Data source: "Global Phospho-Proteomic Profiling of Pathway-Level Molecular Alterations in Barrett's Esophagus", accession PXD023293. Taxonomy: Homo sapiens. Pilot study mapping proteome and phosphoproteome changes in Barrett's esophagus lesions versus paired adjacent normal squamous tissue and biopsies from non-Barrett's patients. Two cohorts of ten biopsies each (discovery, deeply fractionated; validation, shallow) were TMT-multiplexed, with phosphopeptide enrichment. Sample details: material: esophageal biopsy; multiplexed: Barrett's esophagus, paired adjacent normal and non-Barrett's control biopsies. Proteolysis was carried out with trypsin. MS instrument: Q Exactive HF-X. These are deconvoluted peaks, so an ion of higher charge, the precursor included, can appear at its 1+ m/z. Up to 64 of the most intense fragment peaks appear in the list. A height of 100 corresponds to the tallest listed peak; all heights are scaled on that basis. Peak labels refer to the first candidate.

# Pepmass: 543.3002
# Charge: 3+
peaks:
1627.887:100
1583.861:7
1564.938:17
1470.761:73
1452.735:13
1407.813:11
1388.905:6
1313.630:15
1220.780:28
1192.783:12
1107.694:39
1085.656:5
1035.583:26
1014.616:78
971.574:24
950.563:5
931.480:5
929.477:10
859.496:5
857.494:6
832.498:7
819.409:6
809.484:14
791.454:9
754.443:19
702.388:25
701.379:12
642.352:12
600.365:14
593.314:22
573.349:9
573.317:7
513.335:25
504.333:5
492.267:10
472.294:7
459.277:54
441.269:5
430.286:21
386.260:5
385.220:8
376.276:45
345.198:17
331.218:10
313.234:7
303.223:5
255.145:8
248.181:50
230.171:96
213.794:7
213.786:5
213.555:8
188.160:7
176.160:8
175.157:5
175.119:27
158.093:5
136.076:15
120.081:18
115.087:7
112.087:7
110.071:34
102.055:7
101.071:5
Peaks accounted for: 175.119 y1+; 809.484 y4+; 1035.583 y6+; 642.352 y8++; 345.198 b1+; 492.267 b2+; 593.314 b3+; 819.409 b5+; 158.093 y1-NH3+; 1627.887 prec+; 102.055 immonium E; 112.087 immonium R-NH3; 120.081 immonium F; 136.076 immonium Y; 230.171 cleaved tag
What it could be: {"[TMT6plex]-DFTPENYK[TMT6plex]R": "likely"}